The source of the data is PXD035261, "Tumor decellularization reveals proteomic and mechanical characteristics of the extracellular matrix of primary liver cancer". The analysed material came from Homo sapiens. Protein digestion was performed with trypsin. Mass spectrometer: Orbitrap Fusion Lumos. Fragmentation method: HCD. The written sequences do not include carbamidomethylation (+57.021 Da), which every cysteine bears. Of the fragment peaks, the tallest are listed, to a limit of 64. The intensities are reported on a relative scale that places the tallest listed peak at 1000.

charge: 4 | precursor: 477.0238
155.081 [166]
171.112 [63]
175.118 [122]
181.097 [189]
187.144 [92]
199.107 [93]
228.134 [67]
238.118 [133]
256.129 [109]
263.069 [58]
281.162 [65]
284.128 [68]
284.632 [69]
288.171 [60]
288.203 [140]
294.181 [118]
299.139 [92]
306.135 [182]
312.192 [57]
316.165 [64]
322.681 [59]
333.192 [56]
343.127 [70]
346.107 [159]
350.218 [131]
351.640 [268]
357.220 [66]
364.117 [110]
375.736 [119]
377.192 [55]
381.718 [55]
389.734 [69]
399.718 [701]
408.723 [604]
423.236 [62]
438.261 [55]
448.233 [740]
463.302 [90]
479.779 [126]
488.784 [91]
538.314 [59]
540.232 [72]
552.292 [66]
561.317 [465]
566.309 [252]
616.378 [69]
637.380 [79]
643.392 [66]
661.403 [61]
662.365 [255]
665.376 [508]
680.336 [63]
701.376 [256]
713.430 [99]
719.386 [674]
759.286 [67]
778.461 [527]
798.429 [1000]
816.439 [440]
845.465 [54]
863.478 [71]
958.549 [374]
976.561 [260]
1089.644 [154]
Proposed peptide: LW[+15.9949]LHVLPTLPGTLCLR - moderate, 75%
Observed mass: 1904.066 Da
Matched peaks:
| m/z | ion |
|---|---|
| 155.08 | int(PG) |
| 171.11 | int(PT-CO) |
| 175.12 | y1 |
| 181.10 | int(PT-H2O) |
| 199.11 | int(PT) |
| 238.12 | int(PGT-H2O) |
| 256.13 | int(PGT) |
| 281.16 | y4^2 |
| 288.17 | a2 |
| 288.20 | y2 |
| 294.18 | int(LPT-H2O) |
| 312.19 | int(LPT) |
| 316.17 | b2 |
| 322.68 | y5-H2O^2 |
| 333.19 | b5^2 |
| 350.22 | int(LHV) |
| 389.73 | b6^2 |
| 399.72 | y7-H2O^2 |
| 408.72 | y7^2 |
| 438.26 | b7^2 |
| 448.23 | y3 |
| 463.30 | int(LHVL) |
| 479.78 | b8-H2O^2 |
| 488.78 | b8^2 |
| 538.31 | a4 |
| 552.29 | int(W[+15.9949]LHV) |
| 561.32 | y4 |
| 566.31 | b4 |
| 637.38 | a5 |
| 662.37 | y5 |
| 665.38 | b5 |
| 701.38 | y6-H2O |
| 719.39 | y6 |
| 778.46 | b6 |
| 798.43 | y7-H2O |
| 816.44 | y7 |
| 958.55 | b8-H2O |
| 976.56 | b8 |
| 1089.64 | b9 |